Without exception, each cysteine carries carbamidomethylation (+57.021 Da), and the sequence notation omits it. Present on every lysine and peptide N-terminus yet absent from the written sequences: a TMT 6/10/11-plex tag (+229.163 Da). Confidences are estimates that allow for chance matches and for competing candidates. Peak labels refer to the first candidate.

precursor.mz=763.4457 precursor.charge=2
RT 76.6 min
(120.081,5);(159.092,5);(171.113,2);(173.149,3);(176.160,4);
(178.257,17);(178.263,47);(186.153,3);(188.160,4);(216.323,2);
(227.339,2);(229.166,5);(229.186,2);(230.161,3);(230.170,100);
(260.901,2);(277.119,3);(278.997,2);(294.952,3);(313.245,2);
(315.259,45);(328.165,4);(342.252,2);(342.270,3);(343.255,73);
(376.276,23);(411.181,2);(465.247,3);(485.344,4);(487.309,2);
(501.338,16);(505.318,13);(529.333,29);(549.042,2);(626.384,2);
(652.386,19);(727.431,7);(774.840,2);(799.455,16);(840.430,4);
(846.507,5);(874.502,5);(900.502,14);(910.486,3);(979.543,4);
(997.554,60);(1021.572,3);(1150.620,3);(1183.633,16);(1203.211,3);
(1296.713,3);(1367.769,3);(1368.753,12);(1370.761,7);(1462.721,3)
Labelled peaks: 376.276 = y1 +K, 505.318 = y2 +E, 652.386 = y3 +F, 799.455 = y4 +F, 900.502 = y5 +T, 997.554 = y6 +P, 1183.633 = y7 +W, 343.255 = b1 +L, 529.333 = b2 +W, 626.384 = b3 +P, 727.431 = b4 +T, 874.502 = b5 +F, 1021.572 = b6 +F, 1150.620 = b7 +E, 487.309 = y2-H2O, 979.543 = y6-H2O, 315.259 = a1, 501.338 = a2, 846.507 = a5, 277.119 = int. FE, 120.081 = imm. F, 159.092 = imm. W, 230.170 = whole tag
Leading candidate: LWPTFFEK - firm
Formula: C71[13C]8H114N12[15N]2O16 | Theoretical neutral mass: 1524.8746 Da | Precursor mass error: +1.5 ppm | Share of listed intensity explained: 74% | Observed mass: 1524.877 Da | Order not shown by the fragments: none

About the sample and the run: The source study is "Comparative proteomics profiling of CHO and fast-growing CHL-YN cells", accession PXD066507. The sample comes from Cricetulus griseus. The digestion used trypsin. Spectra were acquired by HCD fragmentation; the instrument was Orbitrap Fusion Lumos.